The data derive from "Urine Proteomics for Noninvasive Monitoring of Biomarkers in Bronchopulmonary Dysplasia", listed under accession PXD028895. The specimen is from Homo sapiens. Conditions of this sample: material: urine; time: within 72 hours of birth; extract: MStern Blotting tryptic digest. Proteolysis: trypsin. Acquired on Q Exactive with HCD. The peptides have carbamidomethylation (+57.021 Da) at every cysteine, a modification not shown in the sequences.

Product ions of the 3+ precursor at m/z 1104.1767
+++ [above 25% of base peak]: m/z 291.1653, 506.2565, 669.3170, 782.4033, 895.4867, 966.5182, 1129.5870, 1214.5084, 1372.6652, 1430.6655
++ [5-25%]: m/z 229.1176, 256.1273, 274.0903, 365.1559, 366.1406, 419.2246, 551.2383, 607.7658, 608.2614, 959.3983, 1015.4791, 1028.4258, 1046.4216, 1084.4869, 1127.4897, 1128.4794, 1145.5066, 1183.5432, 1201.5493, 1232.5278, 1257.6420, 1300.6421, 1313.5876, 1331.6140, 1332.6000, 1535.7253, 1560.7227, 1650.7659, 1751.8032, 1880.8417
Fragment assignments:
- y_3, 291.1653
- y_4, 419.2246
- y_5, 506.2565
- y_6, 669.3170
- y_7, 782.4033
- y_8, 895.4867
- y_9, 966.5182
- y_10, 1129.5870
- y_11, 1257.6420
- y_12, 1372.6652
- y_13, 1535.7253
- y_14, 1650.7659
- y_15, 1751.8032
- y_16, 1880.8417
- b_3, 365.1559
- b_4, 551.2383
- b_5, 608.2614
- b_8, 959.3983
- b_9, 1046.4216
- b_10, 1145.5066
- b_11, 1232.5278
- b_12, 1331.6140
- b_13, 1430.6655
- b_9-H2O, 1028.4258
- b_10-H2O, 1127.4897
- b_11-H2O, 1214.5084
- b_11-H2O 2+, 607.7658
- b_12-H2O, 1313.5876
- VE internal, 229.1176
What it could be: {"[+43.0058]-SPHWGSTYSVSVVETDYDQYALLYSQGSK": 0.85, "anything else": 0.15}
Elemental formula: C148H212N36O51
Precursor mass error: -0.6 ppm
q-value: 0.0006